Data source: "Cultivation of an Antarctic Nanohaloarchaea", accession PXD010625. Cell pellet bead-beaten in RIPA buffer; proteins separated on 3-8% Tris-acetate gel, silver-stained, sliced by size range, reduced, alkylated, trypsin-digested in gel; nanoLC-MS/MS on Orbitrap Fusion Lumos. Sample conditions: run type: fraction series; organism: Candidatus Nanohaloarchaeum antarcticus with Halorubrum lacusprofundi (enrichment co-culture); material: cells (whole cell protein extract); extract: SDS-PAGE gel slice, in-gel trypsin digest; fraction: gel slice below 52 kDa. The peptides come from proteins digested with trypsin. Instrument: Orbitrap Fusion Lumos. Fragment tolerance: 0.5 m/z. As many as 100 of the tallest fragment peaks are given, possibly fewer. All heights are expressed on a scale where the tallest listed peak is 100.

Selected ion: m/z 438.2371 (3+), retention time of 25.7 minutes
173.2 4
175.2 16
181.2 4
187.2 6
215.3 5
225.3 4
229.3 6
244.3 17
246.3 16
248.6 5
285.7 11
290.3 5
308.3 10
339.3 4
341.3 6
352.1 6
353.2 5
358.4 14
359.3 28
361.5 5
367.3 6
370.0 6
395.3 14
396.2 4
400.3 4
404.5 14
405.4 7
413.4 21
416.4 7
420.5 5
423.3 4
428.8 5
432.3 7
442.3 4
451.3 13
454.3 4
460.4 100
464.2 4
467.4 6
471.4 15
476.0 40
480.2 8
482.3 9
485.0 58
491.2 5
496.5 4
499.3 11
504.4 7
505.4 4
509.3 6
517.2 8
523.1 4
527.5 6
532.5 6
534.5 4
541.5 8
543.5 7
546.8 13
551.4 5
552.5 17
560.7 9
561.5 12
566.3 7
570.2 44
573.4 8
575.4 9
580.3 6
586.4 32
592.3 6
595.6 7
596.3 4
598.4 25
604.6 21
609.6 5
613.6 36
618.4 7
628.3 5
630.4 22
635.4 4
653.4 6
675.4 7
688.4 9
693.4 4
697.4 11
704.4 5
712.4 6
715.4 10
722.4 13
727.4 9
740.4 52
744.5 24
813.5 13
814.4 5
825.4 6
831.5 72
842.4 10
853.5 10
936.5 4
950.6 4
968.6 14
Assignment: SSGIHSNGLTLAR [99%]
Molecular formula: C54H93N19O19; Precursor mass error: -0.0 ppm; Bond coverage: 10 of 12; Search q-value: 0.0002
Marked peaks:
ion	m/z
y4	460.4
y8	831.5
y9^2+	485.0
b8	740.4
y11^2+ or b12^2+	570.2
y9-H2O^2+	476.0
y12^2+	613.6
y3	359.3
y7	744.5
y6	630.4
y1	175.2
y2	246.3
y9	968.6
b8-H2O	722.4
y8-H2O	813.5
b9	853.5
b5	482.3
y5	573.4
y8^2+	416.4
y3-H2O	341.3
y8-H2O iso1	814.4
y4-H2O	442.3
b5-H2O	464.2
b10-H2O	936.5